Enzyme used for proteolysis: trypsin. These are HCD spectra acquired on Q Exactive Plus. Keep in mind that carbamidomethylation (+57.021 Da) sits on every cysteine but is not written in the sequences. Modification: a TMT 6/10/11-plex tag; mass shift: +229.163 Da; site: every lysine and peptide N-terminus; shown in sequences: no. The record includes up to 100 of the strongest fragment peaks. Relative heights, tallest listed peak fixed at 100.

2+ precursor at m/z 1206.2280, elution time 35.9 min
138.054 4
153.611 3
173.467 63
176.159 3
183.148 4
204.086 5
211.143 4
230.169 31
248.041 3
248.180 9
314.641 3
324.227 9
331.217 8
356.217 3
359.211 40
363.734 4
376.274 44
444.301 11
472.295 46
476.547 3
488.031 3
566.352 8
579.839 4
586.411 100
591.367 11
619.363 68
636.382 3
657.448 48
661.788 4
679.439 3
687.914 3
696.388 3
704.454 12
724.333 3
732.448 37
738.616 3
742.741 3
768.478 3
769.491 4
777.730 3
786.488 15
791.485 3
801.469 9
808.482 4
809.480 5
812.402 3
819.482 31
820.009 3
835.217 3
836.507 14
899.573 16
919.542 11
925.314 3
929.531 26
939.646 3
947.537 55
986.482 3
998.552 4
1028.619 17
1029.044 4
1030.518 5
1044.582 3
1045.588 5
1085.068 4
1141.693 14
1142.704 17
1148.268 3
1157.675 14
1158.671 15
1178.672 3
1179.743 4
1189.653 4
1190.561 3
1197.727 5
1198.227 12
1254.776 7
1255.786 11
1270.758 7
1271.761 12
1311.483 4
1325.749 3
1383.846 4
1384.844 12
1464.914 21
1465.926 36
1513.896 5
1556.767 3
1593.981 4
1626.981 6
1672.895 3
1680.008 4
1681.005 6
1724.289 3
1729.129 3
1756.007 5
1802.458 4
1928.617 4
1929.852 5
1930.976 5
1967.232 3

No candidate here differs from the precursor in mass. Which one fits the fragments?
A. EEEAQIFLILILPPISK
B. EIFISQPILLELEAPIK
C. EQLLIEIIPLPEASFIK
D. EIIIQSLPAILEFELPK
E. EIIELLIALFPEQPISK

Option B, EIFISQPILLELEAPIK.

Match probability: 99%
What each peak is:
| m/z | ion |
|---|---|
| 376.274 | y1 |
| 586.411 | y3 |
| 657.448 | y4 |
| 786.488 | y5 |
| 899.573 | y6 |
| 1028.619 | y7 |
| 1141.693 | y8 |
| 1254.776 | y9 |
| 1464.914 | y11 |
| 1680.008 | y13 |
| 359.211 | b1 |
| 472.295 | b2 |
| 619.363 | b3 |
| 732.448 | b4 |
| 819.482 | b5 |
| 947.537 | b6 |
| 1044.582 | b7 |
| 1157.675 | b8 |
| 1270.758 | b9 |
| 1383.846 | b10 |
| 768.478 | y5-H2O |
| 801.469 | b5-H2O |
| 929.531 | b6-H2O |
| 331.217 | a1 |
| 444.301 | a2 |
| 591.367 | a3 |
| 704.454 | a4 |
| 791.485 | a5 |
| 919.542 | a6 |
| 1197.727 | prec-NH3^2 |
| 183.148 | internal-PI-CO |
| 211.143 | internal-PI |
| 324.227 | internal-PIL |
| 356.217 | internal-LLE |
| 566.352 | internal-PILLE |
| 679.439 | internal-PILLEL |
| 230.169 | intact tag |
| 1142.704 | y8+i |
| 1158.671 | b8+i |
| 1198.227 | prec-NH3^2+i |
| 1271.761 | b9+i |
| 1465.926 | y11+i |
| 1681.005 | y13+i |